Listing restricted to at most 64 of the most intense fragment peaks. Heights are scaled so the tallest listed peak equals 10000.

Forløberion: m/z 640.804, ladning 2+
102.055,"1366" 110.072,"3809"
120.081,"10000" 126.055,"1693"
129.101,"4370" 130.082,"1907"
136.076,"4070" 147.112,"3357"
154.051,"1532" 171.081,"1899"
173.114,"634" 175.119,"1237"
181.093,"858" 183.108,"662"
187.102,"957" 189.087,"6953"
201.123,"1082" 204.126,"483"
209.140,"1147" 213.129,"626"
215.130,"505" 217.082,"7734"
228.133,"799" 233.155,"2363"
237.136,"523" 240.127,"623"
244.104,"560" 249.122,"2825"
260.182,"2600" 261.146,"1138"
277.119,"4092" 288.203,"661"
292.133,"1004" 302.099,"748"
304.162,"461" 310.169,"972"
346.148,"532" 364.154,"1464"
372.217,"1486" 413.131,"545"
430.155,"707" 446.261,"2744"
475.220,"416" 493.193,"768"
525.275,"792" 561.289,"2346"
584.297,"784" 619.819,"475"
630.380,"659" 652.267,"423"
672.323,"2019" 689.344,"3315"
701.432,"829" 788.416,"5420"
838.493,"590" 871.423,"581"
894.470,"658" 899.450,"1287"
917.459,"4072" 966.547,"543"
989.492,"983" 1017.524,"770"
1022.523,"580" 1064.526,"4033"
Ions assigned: E immonium 102.06, F immonium 120.08, y1 147.11, a2 189.09, b2 217.08, internal-VQ 228.13, internal-EF-CO 249.12, internal-EF 277.12, internal-DGE 302.10, b3 364.15, y3-NH3 372.22, internal-QDGE 430.16, y4 446.26, b4 493.19, y5 561.29, y6-NH3 672.32, y6 689.34, y7 788.42, y8-H2O 899.45, y8 917.46, y9 1064.53
Leading candidate: SEFEVQDGELK - confident, 99%
Modifications: none
Elemental formula: C55H85N13O22
Monoisotopic mass: 1279.5932 Da
Matched intensity: 58%
Backbone bonds with an ion: 7 of 10
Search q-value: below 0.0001
Neutral mass: 1279.593 Da
Order not shown by the fragments: S1-E2, G8-L10

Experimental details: The sample is from Gallus gallus. Conditions of this sample: strain: specific-pathogen-free White Leghorn; material: spleen; time: 4 days post-infection. Proteolysis was carried out with trypsin. Measurements were performed with Q Exactive as the instrument.